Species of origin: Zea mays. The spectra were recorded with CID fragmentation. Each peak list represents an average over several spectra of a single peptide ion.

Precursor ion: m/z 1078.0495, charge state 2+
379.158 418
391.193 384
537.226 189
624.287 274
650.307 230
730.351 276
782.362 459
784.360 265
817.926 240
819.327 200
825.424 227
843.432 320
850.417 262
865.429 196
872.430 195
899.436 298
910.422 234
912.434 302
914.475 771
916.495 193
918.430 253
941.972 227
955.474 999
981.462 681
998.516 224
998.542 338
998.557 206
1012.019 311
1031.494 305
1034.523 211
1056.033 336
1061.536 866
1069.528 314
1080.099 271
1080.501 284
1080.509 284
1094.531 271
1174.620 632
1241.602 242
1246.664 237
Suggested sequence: KLTEEEIAFIAQSATNYIN (prob. 99%)
Modified residues: none; Molecular formula: C96H151N23O33; Explained intensity: 59%
Fragment annotation: 624.287 [y5]; 782.362 [y7]; 910.422 [y8]; 981.462 [y9]; 1094.531 [y10]; 1241.602 [y11]; 730.351 [b6]; 843.432 [b7]; 914.475 [b8]; 1061.536 [b9]; 1174.620 [b10]; 955.474 [b17^2]; 1012.019 [b18^2]; 391.193 [y3-H2O]; 825.424 [b7-H2O]; 865.429 [b16-NH3^2]; 1069.528 [prec-NH3^2]; 379.158 [int(TNY)]